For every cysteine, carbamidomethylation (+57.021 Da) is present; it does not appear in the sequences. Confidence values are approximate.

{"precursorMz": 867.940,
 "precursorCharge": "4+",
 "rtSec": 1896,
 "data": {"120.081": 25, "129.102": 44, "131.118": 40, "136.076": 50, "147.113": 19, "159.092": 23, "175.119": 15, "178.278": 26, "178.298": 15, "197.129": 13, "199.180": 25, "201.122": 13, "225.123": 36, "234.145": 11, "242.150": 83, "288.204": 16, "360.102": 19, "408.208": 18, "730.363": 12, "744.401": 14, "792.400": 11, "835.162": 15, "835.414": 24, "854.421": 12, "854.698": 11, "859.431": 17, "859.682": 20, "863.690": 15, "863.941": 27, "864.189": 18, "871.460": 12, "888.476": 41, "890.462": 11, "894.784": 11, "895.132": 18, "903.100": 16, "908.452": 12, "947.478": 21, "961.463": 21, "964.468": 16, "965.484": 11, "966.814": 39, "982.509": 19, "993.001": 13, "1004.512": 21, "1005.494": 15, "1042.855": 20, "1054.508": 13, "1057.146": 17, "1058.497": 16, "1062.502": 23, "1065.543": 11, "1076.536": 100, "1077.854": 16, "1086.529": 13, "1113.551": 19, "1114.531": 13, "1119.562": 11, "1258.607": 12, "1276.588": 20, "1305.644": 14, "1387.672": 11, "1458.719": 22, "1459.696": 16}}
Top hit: LQTDISELENRELLEQVAEFEKAEFVSSSK
Confidence: 90%
PTMs: none | Intensity explained: 43% | Bonds covered: 12 of 29 | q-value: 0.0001 | Protein: Leucine zipper transcription factor-like protein 1 (Lztfl1, Q9JHQ5)
Ion assignments: 120.081 is imm F | 129.102 is y1-H2O | 147.113 is y1 | 225.123 is b2-NH3 | 234.145 is y2 | 242.150 is b2 | 408.208 is y4 | 854.421 is y8 | 863.690 is precursor-NH3^4+ | 863.941 is precursor-NH3^4+ isotope | 864.189 is precursor-NH3^4+ 2nd isotope | 894.784 is y23^3+ | 947.478 is b16-H2O^2+ | 965.484 is y9-NH3 | 966.814 is y25^3+ | 982.509 is y9 | 1004.512 is y26^3+ | 1042.855 is y27^3+ | 1076.536 is y28^3+ | 1387.672 is y12 | 1458.719 is y13

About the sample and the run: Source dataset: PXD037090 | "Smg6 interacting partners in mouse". The sample originates from Mus musculus. Enzyme used for proteolysis: trypsin. Instrument used: LTQ Orbitrap Elite. Fragmentation used: HCD.